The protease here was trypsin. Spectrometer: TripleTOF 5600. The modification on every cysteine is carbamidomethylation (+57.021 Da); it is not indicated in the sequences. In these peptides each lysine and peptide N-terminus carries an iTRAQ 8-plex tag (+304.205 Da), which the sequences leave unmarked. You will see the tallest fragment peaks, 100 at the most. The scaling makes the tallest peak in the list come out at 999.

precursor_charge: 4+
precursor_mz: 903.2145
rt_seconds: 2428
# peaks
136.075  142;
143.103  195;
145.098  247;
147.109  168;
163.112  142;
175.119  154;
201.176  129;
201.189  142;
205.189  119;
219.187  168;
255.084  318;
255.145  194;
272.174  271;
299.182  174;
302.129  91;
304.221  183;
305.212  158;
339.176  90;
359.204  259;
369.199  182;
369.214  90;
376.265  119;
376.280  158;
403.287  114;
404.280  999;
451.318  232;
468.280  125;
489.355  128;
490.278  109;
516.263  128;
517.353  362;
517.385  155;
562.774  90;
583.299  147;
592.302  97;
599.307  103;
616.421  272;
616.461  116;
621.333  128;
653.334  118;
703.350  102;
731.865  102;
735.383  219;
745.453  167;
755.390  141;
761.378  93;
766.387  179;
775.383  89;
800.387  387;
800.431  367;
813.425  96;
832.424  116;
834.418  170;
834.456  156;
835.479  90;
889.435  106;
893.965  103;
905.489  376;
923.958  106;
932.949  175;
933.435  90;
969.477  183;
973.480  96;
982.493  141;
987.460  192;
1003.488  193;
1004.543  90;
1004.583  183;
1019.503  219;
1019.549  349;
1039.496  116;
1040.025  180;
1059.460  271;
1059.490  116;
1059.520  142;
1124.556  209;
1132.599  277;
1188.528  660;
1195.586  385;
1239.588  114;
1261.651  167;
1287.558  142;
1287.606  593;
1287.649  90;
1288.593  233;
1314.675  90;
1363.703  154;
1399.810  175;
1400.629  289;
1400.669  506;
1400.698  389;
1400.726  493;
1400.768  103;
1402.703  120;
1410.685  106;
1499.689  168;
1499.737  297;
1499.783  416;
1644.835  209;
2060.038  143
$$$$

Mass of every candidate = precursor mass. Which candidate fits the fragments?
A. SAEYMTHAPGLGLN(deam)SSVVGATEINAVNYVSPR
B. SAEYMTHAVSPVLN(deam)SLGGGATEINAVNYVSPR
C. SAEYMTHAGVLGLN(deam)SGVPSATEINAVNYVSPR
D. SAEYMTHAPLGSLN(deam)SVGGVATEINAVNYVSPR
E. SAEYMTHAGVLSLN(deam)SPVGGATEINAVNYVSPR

Choose D, SAEYMTHAPLGSLN(deam)SVGGVATEINAVNYVSPR. Matching the b and y ions to the spectrum gives 16 for A, 15 for B, 16 for C, 22 for D and 17 for E.

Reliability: probable
Annotated peaks: 136.075 [immonium Y] | 175.119 [y1] | 255.145 [y2-NH3] | 272.174 [y2] | 305.212 [tag ion] | 359.204 [y3] | 468.280 [internal-PLGSL] | 562.774 [b7^2] | 621.333 [y5] | 703.350 [b10^2] | 731.865 [b11^2] | 735.383 [y6] | 755.390 [b4] | 766.387 [b12-H2O^2] | 775.383 [b12^2] | 834.456 [y7] | 889.435 [b14^2] | 905.489 [y8] | 923.958 [b15-H2O^2] | 932.949 [b15^2] | 969.477 [b6-H2O] | 973.480 [b16-H2O^2] | 982.493 [b16^2] | 987.460 [b6] | 1039.496 [b18^2] | 1124.556 [b7] | 1132.599 [y10] | 1195.586 [b8] | 1239.588 [b22^2] | 1261.651 [y11] | 1287.649 [b23-NH3^2] | 1644.835 [b13-H2O] | 2060.038 [b18-H2O]